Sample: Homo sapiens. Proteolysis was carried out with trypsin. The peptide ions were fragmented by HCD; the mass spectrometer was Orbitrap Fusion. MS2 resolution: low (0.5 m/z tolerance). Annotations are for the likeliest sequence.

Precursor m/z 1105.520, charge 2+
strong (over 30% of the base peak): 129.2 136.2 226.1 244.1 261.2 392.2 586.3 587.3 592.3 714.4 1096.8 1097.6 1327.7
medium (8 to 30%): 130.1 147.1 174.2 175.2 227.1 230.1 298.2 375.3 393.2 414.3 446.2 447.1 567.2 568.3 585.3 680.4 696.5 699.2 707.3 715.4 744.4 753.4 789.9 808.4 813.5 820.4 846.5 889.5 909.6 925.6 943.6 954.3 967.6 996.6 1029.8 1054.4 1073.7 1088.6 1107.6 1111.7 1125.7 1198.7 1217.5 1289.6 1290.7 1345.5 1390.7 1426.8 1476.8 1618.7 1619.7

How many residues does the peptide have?
Its length is 19 residues.

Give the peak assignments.
y1-H2O (129.2), y1 (147.1), b1 (174.2), y2-NH3 (244.1), y2 (261.2), y3-NH3 (375.3), y3 (392.2), y3 13C (393.2), y5 (592.3), y6 (707.3), y7 (820.4), y15^2 (846.5), p-H2O^2 (1096.8), b11 (1289.6), b11 13C (1290.7), b12 (1390.7), b14 (1618.7), b14 13C (1619.7)

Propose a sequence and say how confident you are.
{"(+42.01)-MESEDLSGRELTIDSIMNK": "99%"}

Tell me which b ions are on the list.
b1, b11, b12 and b14.